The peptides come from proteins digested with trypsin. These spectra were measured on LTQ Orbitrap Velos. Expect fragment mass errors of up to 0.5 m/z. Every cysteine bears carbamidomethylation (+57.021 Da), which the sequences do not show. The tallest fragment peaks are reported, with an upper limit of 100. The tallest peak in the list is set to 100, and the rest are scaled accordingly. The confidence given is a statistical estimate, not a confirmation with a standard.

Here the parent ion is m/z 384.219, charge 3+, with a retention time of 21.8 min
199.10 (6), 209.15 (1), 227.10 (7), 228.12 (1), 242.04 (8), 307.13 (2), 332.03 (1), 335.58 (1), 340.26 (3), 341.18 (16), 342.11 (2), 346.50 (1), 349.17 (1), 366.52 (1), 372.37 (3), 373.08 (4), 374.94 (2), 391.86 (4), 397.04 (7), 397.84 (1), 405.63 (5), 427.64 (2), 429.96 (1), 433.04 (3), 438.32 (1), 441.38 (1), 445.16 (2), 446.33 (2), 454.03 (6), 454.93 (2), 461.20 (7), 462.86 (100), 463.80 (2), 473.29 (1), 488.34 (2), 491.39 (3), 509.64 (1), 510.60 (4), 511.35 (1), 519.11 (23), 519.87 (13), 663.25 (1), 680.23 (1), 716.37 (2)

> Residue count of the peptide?
The peptide has 10 residues.

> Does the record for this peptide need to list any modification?
No modification to report.

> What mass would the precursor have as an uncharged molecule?
Taking the proton mass 1.00728 off the m/z and then multiplying by 3 gives 1149.635 Da.

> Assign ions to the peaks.
b2 = 227.10, y3 = 397.04, y3 isotope = 397.84, y8++ = 462.86, y9++ = 519.11

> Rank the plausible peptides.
{"LLDIEGLYSK": "99%"}

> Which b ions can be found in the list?
b2.